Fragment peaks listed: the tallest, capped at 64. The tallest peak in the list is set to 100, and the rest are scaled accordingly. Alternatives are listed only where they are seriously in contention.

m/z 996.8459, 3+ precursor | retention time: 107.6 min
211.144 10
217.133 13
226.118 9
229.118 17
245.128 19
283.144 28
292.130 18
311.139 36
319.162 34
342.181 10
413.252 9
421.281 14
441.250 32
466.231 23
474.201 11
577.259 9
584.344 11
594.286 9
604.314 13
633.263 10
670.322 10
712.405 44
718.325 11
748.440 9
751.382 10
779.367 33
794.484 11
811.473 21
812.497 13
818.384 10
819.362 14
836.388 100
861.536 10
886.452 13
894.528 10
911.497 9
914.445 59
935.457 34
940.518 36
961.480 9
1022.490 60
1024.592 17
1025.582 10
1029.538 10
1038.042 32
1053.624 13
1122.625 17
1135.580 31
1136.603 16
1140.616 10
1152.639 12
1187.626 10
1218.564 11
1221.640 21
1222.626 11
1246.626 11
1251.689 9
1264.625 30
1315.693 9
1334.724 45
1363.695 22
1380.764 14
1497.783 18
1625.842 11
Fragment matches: y3 +N[Deamidated]GK 319.162, y4 +F 466.231, y5 +Q 594.286, y7 +GQ 779.367, y8 +G 836.388, y9 +V 935.457, y10 +S 1022.490, y11 +L 1135.580, y12 +E 1264.625, y13 +V 1363.695, y19++ 1038.042, b2 +YF 311.139, b3 +Y 474.201, b5 +PF 718.325, b7 +PV 914.445, b10 +PPL 1221.640, b11 +L 1334.724, b12 +Y 1497.783, b13 +Q 1625.842, y5-NH3 577.259, y8-NH3 819.362, y12-H2O 1246.626, y19-NH3++ 1029.538, a2 283.144, a7 886.452, int(PL) 211.144, int(PF-CO) 217.133, int(VE) 229.118, int(PF) 245.128, int(YQ) 292.130, int(PFP) 342.181, int(PPLL) 421.281, int(PFPV) 441.250, int(PPLLY) 584.344, int(PPLLYQ) 712.405
Shortlist:
  YFYPFPVPPLLYQVELSVGGQQFN[Deamidated]GK [0.95]
Modified residues: deamidation on N24; Formula: C146H206N30O38; Explained intensity: 71%; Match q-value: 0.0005; Neutral mass: 2987.516 Da; Order not fixed by the main ion series: Y1-F2, P4-F5, P6-V7, P8-L10, G20-Q21, N24-K26

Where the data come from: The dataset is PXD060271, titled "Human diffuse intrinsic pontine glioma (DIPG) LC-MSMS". Sample source (organism): Homo sapiens. The peptides result from digestion with trypsin. Instrument and fragmentation method: Q Exactive HF, HCD.